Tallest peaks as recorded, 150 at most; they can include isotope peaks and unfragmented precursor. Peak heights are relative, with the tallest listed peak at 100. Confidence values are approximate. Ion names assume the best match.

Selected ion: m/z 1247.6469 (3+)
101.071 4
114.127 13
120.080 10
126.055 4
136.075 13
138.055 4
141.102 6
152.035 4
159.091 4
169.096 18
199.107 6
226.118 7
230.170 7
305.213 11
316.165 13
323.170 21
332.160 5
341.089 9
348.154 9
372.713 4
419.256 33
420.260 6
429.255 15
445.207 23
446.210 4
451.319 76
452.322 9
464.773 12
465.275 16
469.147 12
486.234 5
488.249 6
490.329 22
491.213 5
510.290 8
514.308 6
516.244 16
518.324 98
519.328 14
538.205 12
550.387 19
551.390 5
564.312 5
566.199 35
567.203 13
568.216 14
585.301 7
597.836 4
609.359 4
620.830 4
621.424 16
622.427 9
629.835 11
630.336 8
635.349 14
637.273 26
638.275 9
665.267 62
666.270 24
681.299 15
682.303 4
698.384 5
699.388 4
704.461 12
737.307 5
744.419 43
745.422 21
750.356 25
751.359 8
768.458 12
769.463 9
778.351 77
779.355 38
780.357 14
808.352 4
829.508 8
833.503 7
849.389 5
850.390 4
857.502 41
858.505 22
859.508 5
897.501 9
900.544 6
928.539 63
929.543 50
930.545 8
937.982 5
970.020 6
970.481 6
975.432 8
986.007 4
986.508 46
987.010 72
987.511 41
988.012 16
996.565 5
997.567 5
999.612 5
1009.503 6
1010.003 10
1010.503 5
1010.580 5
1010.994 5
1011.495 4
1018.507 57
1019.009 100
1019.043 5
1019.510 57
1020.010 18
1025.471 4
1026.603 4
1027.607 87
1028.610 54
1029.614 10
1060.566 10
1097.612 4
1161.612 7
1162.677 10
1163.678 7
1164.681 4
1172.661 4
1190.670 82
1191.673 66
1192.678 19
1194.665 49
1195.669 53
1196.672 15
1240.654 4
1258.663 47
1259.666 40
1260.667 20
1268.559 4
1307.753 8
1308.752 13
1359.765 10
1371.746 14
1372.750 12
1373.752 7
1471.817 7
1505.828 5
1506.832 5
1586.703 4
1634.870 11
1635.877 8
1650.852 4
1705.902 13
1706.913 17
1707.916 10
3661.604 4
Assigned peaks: y1 at 451.319; y2 at 550.387; y3 at 621.424; y4 at 768.458; y5 at 897.501; y6 at 1060.566; y7 at 1161.612; y8 at 1258.663; y8^2 at 629.835; y9 at 1371.746; y14^2 at 1018.507; b1 at 419.256; b2 at 518.324; b4 at 744.419; b5 at 857.502; b6 at 928.539; b7 at 1027.607; b8 at 1190.670; b11 at 1505.828; b12 at 1634.870; b13 at 1705.902; y4-CH4SO at 704.461; y5-CH4SO at 833.503; y6-CH4SO at 996.565; y7-CH4SO at 1097.612; y8-CH4SO at 1194.665; y8-H2O at 1240.654; y8-CH4SO^2 at 597.836; y8-H2O^2 at 620.830; y9-CH4SO at 1307.753; y14-CH4SO^2 at 986.508; y14-H2O^2 at 1009.503; y14-NH3^2 at 1010.003; b7-NH3 at 1010.580; b8-H2O at 1172.661; a2 at 490.329; a5 at 829.508; a6 at 900.544; a7 at 999.612; a8 at 1162.677; int. PA-CO at 141.102; int. PA at 169.096; int. PT at 199.107; int. PQ at 226.118; int. PAF at 316.165; int. PPQ at 323.170; int. YPA at 332.160; int. AFE at 348.154; int. PAFE at 445.207; int. PQY[Phospho] at 469.147; int. PTYE at 491.213; int. PEIAV at 510.290; int. PAFEA at 516.244; int. PPQY[Phospho] at 566.199; int. PQY[Phospho]V at 568.216; int. PPQY[Phospho]V at 665.267; int. PQY[Phospho]VL at 681.299; int. PPQY[Phospho]VL at 778.351; immonium Q at 101.071; immonium F at 120.080; immonium Y at 136.075; cleaved tag at 305.213; b1 13C at 420.260; int. PAFE 13C at 446.210; y1 13C at 452.322; b2 13C at 519.328; y2 13C at 551.390; int. PPQY[Phospho] 13C at 567.203; y3 13C at 622.427; y8^2 13C at 630.336; int. PPQY[Phospho]V 13C at 666.270; int. PQY[Phospho]VL 13C at 682.303; b4 13C at 745.422; y4 13C at 769.463; int. PPQY[Phospho]VL 13C at 779.355; int. PPQY[Phospho]VL 13C2 at 780.357; b5 13C at 858.505; b5 13C2 at 859.508; b6 13C at 929.543; b6 13C2 at 930.545; y14-CH4SO^2 13C at 987.010; y14-CH4SO^2 13C2 at 987.511; y14-CH4SO^2 13C3 at 988.012; y6-CH4SO 13C at 997.567; y14-NH3^2 13C at 1010.503; y14^2 13C at 1019.009; y14^2 13C2 at 1019.510; y14^2 13C3 at 1020.010; b7 13C at 1028.610; b7 13C2 at 1029.614; a8 13C at 1163.678; a8 13C2 at 1164.681; b8 13C at 1191.673; b8 13C2 at 1192.678; y8-CH4SO 13C at 1195.669; y8-CH4SO 13C2 at 1196.672; y8 13C at 1259.666; y8 13C2 at 1260.667; y9 13C at 1372.750; y9 13C2 at 1373.752; b11 13C at 1506.832; b12 13C at 1635.877; b13 13C at 1706.913; b13 13C2 at 1707.916
ID: [TMTpro]-NVPEIAVYPAFEAPPQY[Phospho]VLPTYEM[Oxidation]AVK[TMTpro]
Confidence: confident
Modifications: a TMTpro tag on the N-terminus, phosphorylation on Y17, oxidation on M24 and a TMTpro tag on K27
Calculated monoisotopic mass: 3739.9110 Da
Share of listed intensity explained: 87%
Cleavages seen: 19 of 26
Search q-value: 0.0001
Source protein: Lysosomal-associated transmembrane protein 4A (LAPTM4A, Q15012)
Residues: 194-220
Species: Homo sapiens
Neutral mass: 3739.919 Da
Order taken from the database: P3-E4, P9-F11, P14-V18

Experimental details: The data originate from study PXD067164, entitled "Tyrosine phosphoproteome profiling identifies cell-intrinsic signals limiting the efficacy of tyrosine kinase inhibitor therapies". Sample: Homo sapiens. Sample details: material: cultured cancer cells; medium: RPMI-1640 with 10% FBS; extract: phosphotyrosine peptide immunoprecipitation then Fe-NTA enrichment. Proteins were cut into peptides with trypsin. How were the spectra acquired? On Orbitrap Exploris 480, using HCD.